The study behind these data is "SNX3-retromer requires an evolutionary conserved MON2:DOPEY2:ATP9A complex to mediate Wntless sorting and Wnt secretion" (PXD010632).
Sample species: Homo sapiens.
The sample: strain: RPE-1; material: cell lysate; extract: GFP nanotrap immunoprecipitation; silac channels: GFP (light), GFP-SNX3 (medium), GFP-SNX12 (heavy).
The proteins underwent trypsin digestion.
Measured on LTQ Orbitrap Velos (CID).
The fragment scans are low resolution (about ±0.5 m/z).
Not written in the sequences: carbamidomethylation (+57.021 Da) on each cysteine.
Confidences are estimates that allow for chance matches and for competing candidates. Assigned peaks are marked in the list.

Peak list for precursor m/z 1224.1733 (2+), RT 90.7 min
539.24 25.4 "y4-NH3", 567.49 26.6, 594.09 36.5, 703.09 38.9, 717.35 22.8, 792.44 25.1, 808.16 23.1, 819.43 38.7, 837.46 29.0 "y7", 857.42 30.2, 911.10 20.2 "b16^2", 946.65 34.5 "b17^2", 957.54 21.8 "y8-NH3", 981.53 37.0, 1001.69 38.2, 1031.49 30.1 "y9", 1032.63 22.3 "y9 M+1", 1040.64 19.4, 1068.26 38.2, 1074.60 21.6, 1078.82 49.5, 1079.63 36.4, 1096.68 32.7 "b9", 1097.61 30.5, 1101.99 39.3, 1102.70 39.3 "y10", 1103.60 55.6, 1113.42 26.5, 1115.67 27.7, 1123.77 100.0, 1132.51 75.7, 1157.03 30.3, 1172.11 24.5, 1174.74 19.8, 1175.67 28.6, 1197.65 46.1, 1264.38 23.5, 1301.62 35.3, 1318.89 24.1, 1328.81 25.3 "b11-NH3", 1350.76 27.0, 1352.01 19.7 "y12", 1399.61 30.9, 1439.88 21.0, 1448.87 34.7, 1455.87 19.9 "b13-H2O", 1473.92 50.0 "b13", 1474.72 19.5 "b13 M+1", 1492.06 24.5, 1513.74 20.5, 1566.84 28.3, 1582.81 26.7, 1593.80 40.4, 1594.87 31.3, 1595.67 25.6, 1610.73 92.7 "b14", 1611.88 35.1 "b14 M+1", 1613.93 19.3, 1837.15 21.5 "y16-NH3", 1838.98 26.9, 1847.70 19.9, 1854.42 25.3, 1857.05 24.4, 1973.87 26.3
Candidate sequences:
1. R(+10)QGLEQFINK(+8)IAGHPLAQNER(+10), probability 85%
Modified residues: a heavy SILAC label on R1, a heavy SILAC label on K10 and a heavy SILAC label on R21
Chemical formula: C87[13C]18H171N25[15N]10O31
Monoisotopic mass: 2446.3188 Da
Precursor mass error: +5.4 ppm
Intensity explained: 26%
Bond coverage: 7 of 20
Organism: Homo sapiens
Measured neutral mass: 2446.332 Da
Order not shown by the fragments: R1-N9, K10-I11, P15-L16, Q18-R21